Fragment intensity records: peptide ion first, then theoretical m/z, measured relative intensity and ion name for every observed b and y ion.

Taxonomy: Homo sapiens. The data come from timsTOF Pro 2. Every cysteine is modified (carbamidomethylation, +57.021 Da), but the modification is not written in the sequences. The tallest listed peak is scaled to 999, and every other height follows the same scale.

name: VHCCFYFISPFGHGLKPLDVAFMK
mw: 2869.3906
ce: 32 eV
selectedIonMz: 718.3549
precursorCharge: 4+
masses: [278.153,397.165,412.223,425.222,434.167,460.749,496.259,507.702,524.797,557.196,564.244,581.339,595.327,607.760,609.849,678.379,704.264,706.890,710.354,828.950,855.371,867.328,872.466,920.491,929.008,1002.542,1014.396,1048.586,1127.480,1214.512]
heights: [98,98,213,410,491,410,786,221,516,287,106,90,172,467,98,410,573,557,197,647,213,598,631,483,295,999,115,82,295,90]
assignment: ["y2","b3","y7(2+)","y3","b6(2+)","y8(2+)","y4","b7(2+)","y9(2+)","b4","b8(2+)","y10(2+)","y5","b9(2+)","y11(2+)","y12(2+)","b5","y13(2+)","y6","y15(2+)","b14(2+)","b6","y16(2+)","y8","y17(2+)","y18(2+)","b7","y9","b8","b9"]

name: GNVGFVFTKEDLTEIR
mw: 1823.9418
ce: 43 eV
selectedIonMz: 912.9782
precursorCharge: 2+
masses: [288.203,417.246,475.230,518.293,574.298,631.377,721.367,746.404,875.447,1003.542,1104.589,1194.579,1251.658,1307.663,1350.726,1497.795,1554.816]
heights: [676,353,808,940,646,955,147,323,838,309,367,514,999,426,485,309,147]
assignment: ["y2","y3","b5","y4","b6","y5","b7","y6","y7","y8","y9","b11","y10","b12","y11","y12","y13"]

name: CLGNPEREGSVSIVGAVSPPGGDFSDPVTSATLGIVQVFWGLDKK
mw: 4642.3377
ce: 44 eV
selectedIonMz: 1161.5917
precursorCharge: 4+
masses: [445.186,560.340,600.277,643.793,700.335,746.420,778.380,813.899,893.488,906.949,1013.447,1199.547,1319.182,1367.708,1399.663,1416.234,1459.750,1509.285,1573.314]
heights: [360,128,999,302,128,314,256,128,337,383,267,337,279,116,116,267,267,918,314]
assignment: ["b4","y5","b11(2+)","b12(2+)","b13(2+)","y6","b15(2+)","b16(2+)","y7","b18(2+)","b9","b11","y25(2+)","y26(2+)","b13","y27(2+)","y28(2+)","y29(2+)","y31(2+)"]

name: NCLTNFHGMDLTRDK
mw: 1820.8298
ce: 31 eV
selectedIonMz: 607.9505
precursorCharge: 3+
masses: [275.081,316.690,388.165,439.724,468.234,519.289,536.764,610.298,632.373,667.320,717.843,747.400,750.324,774.385,854.401,935.461,944.404,1072.520,1219.589,1333.632]
heights: [150,177,292,320,306,299,999,190,394,326,245,619,238,571,150,224,75,353,211,217]
assignment: ["b2","y5(2+)","b3","y7(2+)","y8(2+)","y4","y9(2+)","y10(2+)","y5","y11(2+)","y12(2+)","y6","b6","y13(2+)","y14(2+)","y8","b8","y9","y10","y11"]